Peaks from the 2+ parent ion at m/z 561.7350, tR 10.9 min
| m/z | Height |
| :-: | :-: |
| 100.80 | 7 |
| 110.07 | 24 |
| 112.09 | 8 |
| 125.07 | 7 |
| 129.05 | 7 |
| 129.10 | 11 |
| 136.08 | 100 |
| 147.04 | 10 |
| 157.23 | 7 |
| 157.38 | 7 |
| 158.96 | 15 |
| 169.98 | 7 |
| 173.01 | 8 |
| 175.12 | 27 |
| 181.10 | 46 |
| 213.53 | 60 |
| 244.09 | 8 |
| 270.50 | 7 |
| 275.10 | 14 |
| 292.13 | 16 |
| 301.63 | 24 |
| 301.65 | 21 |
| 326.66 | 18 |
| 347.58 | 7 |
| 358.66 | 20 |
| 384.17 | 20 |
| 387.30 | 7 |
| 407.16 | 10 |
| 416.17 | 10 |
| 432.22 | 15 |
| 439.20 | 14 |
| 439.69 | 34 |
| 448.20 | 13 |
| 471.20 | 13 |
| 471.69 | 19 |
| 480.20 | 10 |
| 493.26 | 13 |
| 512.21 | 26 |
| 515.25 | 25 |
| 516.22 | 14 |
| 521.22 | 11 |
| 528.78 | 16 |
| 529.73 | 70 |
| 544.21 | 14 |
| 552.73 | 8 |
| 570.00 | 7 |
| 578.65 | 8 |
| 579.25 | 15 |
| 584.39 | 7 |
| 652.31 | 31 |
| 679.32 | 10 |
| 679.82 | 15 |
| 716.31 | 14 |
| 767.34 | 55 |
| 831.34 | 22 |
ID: YQDHM[Oxidation]QER [99%]
Chemical formula: C45H67N15O17S
Precursor error: -0.5 ppm
Intensity explained: 59%
Bonds covered: 6 of 7
Neutral mass: 1121.455 Da
Peak annotations: y1 = 175.12 | y3 = 432.22 | y4 = 579.25 | y5 = 716.31 | y5²⁺ = 358.66 | y6 = 831.34 | y6²⁺ = 416.17 | y7²⁺ = 480.20 | b2 = 292.13 | b3 = 407.16 | b4 = 544.21 | y4-CH4SO = 515.25 | y5-CH4SO = 652.31 | y5-CH4SO²⁺ = 326.66 | y6-CH4SO = 767.34 | y6-CH4SO²⁺ = 384.17 | y7-CH4SO²⁺ = 448.20 | y7-H2O²⁺ = 471.20 | y7-NH3²⁺ = 471.69 | b2-NH3 = 275.10 | a4 = 516.22 | precursor-CH4SO²⁺ = 529.73 | precursor-H2O²⁺ = 552.73 | H immonium = 110.07 | R-NH3 immonium = 112.09 | Y immonium = 136.08

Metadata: The digestion used trypsin. Instrument: Q Exactive HF-X (fragmentation by HCD).